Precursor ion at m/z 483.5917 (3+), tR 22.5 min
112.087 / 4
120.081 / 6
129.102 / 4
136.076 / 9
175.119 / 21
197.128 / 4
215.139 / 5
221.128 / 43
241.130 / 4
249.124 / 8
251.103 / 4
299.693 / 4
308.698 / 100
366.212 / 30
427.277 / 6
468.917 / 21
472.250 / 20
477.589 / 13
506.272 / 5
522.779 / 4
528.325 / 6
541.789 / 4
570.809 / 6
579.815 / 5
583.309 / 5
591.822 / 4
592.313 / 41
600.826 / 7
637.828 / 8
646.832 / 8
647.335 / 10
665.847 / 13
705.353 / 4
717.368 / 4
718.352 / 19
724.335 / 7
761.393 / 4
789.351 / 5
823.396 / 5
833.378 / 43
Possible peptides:
1. TFTRPDDATLRR 90%
Chemical formula: C61H101N21O20 | Calculated mass: 1447.7532 Da | Precursor error: +0.1 ppm | Precursor neutral mass: 1447.753 Da | Order taken from the database: T1-F2, T3-R4, P5-D6, A8-R11
Marked peaks: 175.119 y1, 308.698 y5^2, 366.212 y6^2, 472.250 y8^2, 600.826 y10^2, 249.124 b2, 506.272 b4, 718.352 b6, 833.378 b7, 637.828 b11^2, 427.277 y3-NH3, 528.325 y4-NH3, 299.693 y5-H2O^2, 541.789 y9-NH3^2, 591.822 y10-H2O^2, 592.313 y10-NH3^2, 665.847 y11-NH3^2, 221.128 a2, 477.589 parent-H2O^3, 197.128 internal-TL-H2O, 215.139 internal-TL, 112.087 R-NH3 immonium, 120.081 F immonium

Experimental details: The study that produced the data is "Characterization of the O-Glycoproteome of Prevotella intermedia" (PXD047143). Organism of origin: Prevotella intermedia ATCC 25611 = DSM 20706. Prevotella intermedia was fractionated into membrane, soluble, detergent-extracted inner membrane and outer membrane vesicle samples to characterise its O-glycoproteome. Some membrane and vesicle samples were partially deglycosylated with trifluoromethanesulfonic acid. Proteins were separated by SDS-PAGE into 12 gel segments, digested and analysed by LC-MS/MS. Recorded for this sample: strain: ATCC 25611. The protease here was trypsin. Note that the instrument was Orbitrap Fusion Lumos.